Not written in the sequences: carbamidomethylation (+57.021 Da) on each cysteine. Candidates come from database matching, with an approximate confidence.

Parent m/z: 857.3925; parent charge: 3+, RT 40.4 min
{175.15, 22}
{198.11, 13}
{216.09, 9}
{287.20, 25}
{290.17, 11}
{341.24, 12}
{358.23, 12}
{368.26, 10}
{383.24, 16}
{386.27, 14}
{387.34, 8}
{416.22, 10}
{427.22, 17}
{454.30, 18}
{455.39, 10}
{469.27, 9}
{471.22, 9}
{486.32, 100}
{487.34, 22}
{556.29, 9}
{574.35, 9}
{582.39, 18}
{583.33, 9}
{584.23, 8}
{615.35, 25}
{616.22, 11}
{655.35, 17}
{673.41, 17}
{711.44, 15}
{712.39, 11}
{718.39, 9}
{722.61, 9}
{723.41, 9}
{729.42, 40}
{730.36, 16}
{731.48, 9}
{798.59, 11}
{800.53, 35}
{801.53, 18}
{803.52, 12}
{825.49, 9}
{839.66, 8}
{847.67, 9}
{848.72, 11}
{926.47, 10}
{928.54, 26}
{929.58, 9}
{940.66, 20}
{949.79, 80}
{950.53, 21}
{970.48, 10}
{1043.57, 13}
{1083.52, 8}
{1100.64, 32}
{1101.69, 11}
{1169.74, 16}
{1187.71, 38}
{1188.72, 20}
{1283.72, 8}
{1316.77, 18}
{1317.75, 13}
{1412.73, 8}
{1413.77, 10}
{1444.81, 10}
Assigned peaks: 175.15 (y1+ +R), 290.17 (y2+ +D), 486.32 (y4+ +PV), 615.35 (y5+ +E), 729.42 (y6+ +N), 800.53 (y7+ +A), 928.54 (y8+ +Q), 1043.57 (y9+ +D), 1100.64 (y10+ +G), 1187.71 (y11+ +S), 1316.77 (y12+ +E), 1444.81 (y13+ +Q), 949.79 (y18++), 216.09 (b3+ +GSA), 287.20 (b4+ +A), 386.27 (b5+ +V), 673.41 (b8+ +ESA), 926.47 (b11+ +PGV), 711.44 (y6-H2O+), 1083.52 (y10-NH3+), 940.66 (y18-H2O++), 198.11 (b3-H2O+), 368.26 (b5-H2O+), 655.35 (b8-H2O+), 574.35 (a7+), 616.22 (y5+ isotope), 730.36 (y6+ isotope), 801.53 (y7+ isotope), 929.58 (y8+ isotope), 1101.69 (y10+ isotope), 1188.72 (y11+ isotope), 1317.75 (y12+ isotope)
Best hit: GSAAVESAPGVEAQESGDQANEPVDR
How sure: 99%
Mods: none
Formula: C103H164N32O45
Theoretical neutral mass: 2569.1528 Da
Precursor error: +1.1 ppm
Backbone bonds with an ion: 17 of 25
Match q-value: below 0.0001
Taxon: Toxoplasma gondii
Precursor neutral mass: 2569.156 Da
Residues whose order the peaks leave open: G1-A3, E6-A8, P9-V11, E12-A13, P23-V24

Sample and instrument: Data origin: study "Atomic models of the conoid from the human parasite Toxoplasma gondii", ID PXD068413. Source organism: Toxoplasma gondii. Digested with trypsin. Which instrument? Orbitrap Eclipse. Fragment masses are of low resolution, good to about 0.5 m/z.